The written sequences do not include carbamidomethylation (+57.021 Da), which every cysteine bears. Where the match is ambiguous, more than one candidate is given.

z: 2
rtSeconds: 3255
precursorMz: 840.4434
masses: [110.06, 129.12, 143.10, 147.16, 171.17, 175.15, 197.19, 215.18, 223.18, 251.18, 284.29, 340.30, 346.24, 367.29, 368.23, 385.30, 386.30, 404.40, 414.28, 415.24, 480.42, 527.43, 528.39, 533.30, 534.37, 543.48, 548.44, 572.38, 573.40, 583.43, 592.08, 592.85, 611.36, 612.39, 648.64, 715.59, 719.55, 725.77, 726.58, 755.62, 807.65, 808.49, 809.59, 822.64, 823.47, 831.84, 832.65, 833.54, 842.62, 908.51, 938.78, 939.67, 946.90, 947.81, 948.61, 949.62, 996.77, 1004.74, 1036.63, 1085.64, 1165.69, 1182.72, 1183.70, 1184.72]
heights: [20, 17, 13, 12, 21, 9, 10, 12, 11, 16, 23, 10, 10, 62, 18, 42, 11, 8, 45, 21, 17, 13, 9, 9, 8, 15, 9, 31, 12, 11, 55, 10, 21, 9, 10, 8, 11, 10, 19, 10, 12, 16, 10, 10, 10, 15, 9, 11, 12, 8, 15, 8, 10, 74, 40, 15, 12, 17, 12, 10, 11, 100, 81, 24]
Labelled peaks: [(110.06, "imm(H)"), (143.10, "a2"), (147.16, "y1"), (171.17, "b2"), (284.29, "b3"), (346.24, "y3"), (367.29, "b4-H2O"), (368.23, "b4-H2O isotope"), (385.30, "b4"), (386.30, "b4 isotope"), (480.42, "b5-H2O"), (543.48, "y9²⁺"), (572.38, "y5"), (573.40, "y5 isotope"), (592.08, "y10²⁺"), (648.64, "y11²⁺"), (719.55, "y6"), (755.62, "y13²⁺"), (833.54, "y7"), (1085.64, "y9"), (1182.72, "y10"), (1183.70, "y10 isotope")]
Peptide candidates:
#1 AVLTIPHDNFPEAQK, 99%
Molecular formula: C76H118N20O23
Monoisotopic mass: 1678.8679 Da
Mass error: +2.6 ppm
Bonds covered: 10 of 14
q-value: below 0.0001
Source protein: SAG-related sequence SRS51 (SRS51, S8ESH7)
Protein positions: 405-419
Neutral mass: 1678.872 Da

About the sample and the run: Sample species: Toxoplasma gondii. Proteins were proteolysed with trypsin. Instrument | Orbitrap Eclipse. MS2 resolution: low (0.5 m/z tolerance).